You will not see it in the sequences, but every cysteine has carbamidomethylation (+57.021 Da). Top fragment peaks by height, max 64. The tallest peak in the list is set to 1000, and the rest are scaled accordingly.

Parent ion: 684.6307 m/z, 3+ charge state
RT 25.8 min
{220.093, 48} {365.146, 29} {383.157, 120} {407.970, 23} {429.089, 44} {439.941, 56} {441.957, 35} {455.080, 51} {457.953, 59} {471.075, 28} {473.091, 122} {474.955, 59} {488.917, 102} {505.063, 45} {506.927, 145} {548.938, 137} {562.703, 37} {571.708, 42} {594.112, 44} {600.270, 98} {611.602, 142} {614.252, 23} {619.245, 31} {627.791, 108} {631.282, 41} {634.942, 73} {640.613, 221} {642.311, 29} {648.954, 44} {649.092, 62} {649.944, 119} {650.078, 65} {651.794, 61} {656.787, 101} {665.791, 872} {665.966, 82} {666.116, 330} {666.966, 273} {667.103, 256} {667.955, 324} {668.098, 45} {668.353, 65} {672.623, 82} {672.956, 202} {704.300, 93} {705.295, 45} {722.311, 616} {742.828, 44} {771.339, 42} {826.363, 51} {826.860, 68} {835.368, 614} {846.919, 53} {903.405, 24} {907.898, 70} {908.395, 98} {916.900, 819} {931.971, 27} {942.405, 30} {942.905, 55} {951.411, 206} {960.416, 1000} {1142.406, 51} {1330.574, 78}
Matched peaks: [(220.09, "y2"), (365.15, "y3-H2O"), (383.16, "y3"), (600.27, "b10^2"), (642.31, "b6"), (656.79, "b11-H2O^2"), (665.79, "b11^2"), (704.30, "y7-H2O"), (722.31, "y7"), (742.83, "b13^2"), (771.34, "b14^2"), (826.36, "b15-H2O^2"), (826.86, "y14^2"), (835.37, "b15^2"), (907.90, "b16-H2O^2"), (908.40, "b16-NH3^2"), (916.90, "b16^2"), (951.41, "b17-H2O^2"), (960.42, "b17^2"), (1330.57, "b11")]
Candidate peptides:
1. SPNTEIYQHEMPGGQYSN (confidence 0.99)
Modified residues: none
Formula: C87H126N24O32S
Matched intensity: 56%
Bond coverage: 9 of 17
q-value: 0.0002
Protein match: Pyruvate carboxylase (pycA, A0A0H3JRU9)
Neutral mass: 2050.870 Da
Order taken from the database: S1-T4, E5-I6, Y7-E10, P12-G13

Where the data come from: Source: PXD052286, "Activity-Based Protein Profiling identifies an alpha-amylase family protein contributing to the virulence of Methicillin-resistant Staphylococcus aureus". The sample was obtained from Staphylococcus aureus. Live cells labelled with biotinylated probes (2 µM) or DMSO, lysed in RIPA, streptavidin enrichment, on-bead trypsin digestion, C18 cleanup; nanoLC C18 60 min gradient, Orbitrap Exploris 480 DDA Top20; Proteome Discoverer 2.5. Sample conditions: strain: USA300 JE2; material: cells; medium: tryptic soy agar with 100 mM MgCl2; time: 24 h growth; extract: streptavidin enrichment of probe-labelled proteins. Proteins were subjected to digestion with trypsin. Ion dissociation was performed by CID.